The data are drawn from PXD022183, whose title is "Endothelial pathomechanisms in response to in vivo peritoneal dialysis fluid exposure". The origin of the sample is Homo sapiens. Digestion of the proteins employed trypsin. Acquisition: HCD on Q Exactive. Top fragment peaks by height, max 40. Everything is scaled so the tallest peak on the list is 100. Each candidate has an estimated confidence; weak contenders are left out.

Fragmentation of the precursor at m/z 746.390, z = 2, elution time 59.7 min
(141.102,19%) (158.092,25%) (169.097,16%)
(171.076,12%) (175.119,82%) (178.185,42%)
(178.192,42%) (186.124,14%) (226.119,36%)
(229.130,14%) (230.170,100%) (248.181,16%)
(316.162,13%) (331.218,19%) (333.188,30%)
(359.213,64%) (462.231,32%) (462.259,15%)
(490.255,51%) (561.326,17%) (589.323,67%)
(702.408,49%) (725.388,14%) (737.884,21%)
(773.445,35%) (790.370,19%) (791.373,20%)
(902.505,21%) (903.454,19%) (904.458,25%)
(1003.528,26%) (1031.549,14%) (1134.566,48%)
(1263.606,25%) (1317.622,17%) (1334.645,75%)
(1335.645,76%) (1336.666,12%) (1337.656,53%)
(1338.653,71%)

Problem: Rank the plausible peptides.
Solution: (tmt)-EMVLAQEESAR
Posterior probability: 99%

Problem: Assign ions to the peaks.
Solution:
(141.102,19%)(?) (158.092,25%)(y1-NH3+) (169.097,16%)(?)
(171.076,12%)(?) (175.119,82%)(y1+) (178.185,42%)(?)
(178.192,42%)(?) (186.124,14%)(?) (226.119,36%)(?)
(229.130,14%)(y2-NH3+) (230.170,100%)(tag ion) (248.181,16%)(?)
(316.162,13%)(y3-NH3+) (331.218,19%)(a1+) (333.188,30%)(y3+)
(359.213,64%)(b1+) (462.231,32%)(y4+) (462.259,15%)(a2+)
(490.255,51%)(b2+) (561.326,17%)(a3+) (589.323,67%)(b3+)
(702.408,49%)(b4+) (725.388,14%)(?) (737.884,21%)(?)
(773.445,35%)(b5+) (790.370,19%)(y7+) (791.373,20%)(?)
(902.505,21%)(?) (903.454,19%)(y8+) (904.458,25%)(?)
(1003.528,26%)(?) (1031.549,14%)(?) (1134.566,48%)(?)
(1263.606,25%)(?) (1317.622,17%)(?) (1334.645,75%)(?)
(1335.645,76%)(?) (1336.666,12%)(?) (1337.656,53%)(?)
(1338.653,71%)(?)

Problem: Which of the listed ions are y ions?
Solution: y1, y3, y4, y7 and y8.

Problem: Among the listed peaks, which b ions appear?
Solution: b1, b2, b3, b4 and b5.

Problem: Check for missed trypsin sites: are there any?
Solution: No, none.

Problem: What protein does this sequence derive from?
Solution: ELKS/Rab6-interacting/CAST family member 1 (ERC1, Q8IUD2), residues 857 to 867.